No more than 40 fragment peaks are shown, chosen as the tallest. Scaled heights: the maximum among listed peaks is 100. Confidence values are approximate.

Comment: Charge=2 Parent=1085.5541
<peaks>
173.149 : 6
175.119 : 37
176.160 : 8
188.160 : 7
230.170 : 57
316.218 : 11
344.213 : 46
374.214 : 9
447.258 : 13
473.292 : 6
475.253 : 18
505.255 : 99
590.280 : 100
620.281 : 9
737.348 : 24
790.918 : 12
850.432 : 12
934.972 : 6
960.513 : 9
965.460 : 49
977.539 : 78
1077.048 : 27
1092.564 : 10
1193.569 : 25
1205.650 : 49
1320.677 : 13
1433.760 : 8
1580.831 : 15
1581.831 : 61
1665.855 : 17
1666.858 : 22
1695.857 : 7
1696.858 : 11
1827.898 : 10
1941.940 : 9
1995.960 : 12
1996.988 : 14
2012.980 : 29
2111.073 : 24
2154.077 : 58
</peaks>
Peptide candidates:
1. (+229.16)-NMDFLDIDK(+229.16)DMAQR, probability 99%
Modifications: a TMT 6/10/11-plex tag on the N-terminus and a TMT 6/10/11-plex tag on K9
Matched intensity: 76%
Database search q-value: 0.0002
Order not fixed by the main ion series: A12-Q13
Identified fragments: 175.12 (y1), 230.17 (cleaved tag), 316.22 (a1), 344.21 (b1), 374.21 (y3), 447.26 (a2), 473.29 (DK(+229.16) internal), 475.25 (b2), 505.26 (y4), 590.28 (b3), 620.28 (y5), 737.35 (b4), 790.92 (y11++), 850.43 (b5), 960.51 (y6-NH3), 965.46 (b6), 977.54 (y6), 1077.05 (parent-NH3++), 1092.56 (y7), 1193.57 (b8), 1205.65 (y8), 1320.68 (y9), 1433.76 (y10), 1580.83 (y11), 1665.86 (b10), 1666.86 (b10 13C), 1695.86 (y12), 1696.86 (y12 13C)

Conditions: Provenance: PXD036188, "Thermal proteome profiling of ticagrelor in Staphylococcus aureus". This sample is of Staphylococcus aureus origin. Sample conditions: tmt mix: ticagrelor doses and temperatures (2D thermal proteome profiling). Proteins were digested with trypsin. Instrument of acquisition: Q Exactive.